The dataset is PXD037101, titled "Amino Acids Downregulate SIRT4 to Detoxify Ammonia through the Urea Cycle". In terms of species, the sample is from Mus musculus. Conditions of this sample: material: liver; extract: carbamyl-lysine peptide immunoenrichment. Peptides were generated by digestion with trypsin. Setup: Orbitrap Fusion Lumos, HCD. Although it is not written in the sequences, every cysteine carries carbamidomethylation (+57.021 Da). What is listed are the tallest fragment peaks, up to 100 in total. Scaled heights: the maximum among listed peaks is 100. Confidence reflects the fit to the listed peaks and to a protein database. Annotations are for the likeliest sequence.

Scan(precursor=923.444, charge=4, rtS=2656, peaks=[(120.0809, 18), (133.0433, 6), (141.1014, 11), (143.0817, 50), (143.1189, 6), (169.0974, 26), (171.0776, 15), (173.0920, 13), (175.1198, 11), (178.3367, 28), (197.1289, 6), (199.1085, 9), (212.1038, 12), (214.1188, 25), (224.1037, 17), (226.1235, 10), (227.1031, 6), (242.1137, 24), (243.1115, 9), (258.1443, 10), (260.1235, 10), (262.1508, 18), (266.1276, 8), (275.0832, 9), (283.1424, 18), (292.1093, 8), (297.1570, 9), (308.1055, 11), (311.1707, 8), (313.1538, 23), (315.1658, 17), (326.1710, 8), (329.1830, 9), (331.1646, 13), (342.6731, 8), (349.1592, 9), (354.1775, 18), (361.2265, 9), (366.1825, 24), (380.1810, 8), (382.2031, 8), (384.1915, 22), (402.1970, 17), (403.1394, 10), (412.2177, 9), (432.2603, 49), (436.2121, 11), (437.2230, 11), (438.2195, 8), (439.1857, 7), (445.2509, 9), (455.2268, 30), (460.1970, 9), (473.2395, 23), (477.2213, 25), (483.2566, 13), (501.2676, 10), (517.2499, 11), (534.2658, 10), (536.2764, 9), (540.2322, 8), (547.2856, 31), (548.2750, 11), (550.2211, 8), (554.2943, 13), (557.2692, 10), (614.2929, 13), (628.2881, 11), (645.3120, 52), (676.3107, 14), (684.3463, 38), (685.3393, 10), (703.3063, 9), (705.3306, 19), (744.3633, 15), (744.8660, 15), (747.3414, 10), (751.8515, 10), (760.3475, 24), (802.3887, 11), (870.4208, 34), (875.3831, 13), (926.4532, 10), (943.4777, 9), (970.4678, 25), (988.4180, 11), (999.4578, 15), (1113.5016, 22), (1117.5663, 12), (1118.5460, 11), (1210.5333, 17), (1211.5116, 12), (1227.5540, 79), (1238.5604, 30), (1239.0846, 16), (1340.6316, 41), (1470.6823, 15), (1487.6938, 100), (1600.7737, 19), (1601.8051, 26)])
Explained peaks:
- imm. F, 120.0809
- imm. C(cam), 133.0433
- internal PA-CO, 141.1014
- b2, 143.0817
- internal PA, 169.0974
- internal AT, 173.0920
- y1, 175.1198
- internal VP, 197.1289
- internal PE-CO, 199.1085
- internal PN, 212.1038
- b3, 214.1188
- internal PE, 227.1031
- internal ATS-H2O, 242.1137
- internal SAV, 258.1443
- internal ATS, 260.1235
- y2, 262.1508
- internal CN, 275.0832
- internal APN, 283.1424
- b4-H2O, 297.1570
- internal FC, 308.1055
- b4, 315.1658
- internal PEV, 326.1710
- y6++, 342.6731
- internal PNH, 349.1592
- y3, 361.2265
- b5-H2O, 384.1915
- b5, 402.1970
- internal CNQ, 403.1394
- y4, 432.2603
- b6-H2O, 455.2268
- b6, 473.2395
- internal PNHQ, 477.2213
- internal PAPNH, 517.2499
- y13+++, 534.2658
- y5, 547.2856
- b7-H2O, 554.2943
- internal PAPNHQ, 645.3120
- y6, 684.3463
- y12++, 744.3633
- y12++ 13C, 744.8660
- y7, 870.4208
- y8, 999.4578
- y9, 1113.5016
- y10-NH3, 1210.5333
- y10, 1227.5540
- y11, 1340.6316
- y12-NH3, 1470.6823
- y12, 1487.6938
- y13, 1600.7737
Assignment: AAATSAVPAPNHQPEVFCNQIFINNEWHDAVSR
Confidence: almost certain, 99%
Other candidates: none
Modified residues: only the fixed ones | Elemental formula: C162H240N48O50S | Share of listed intensity explained: 62% | Backbone bonds with an ion: 18 of 32 | Protein: Aldehyde dehydrogenase, mitochondrial (Aldh2, P47738) | Residues: 21-53 | Taxon: Mus musculus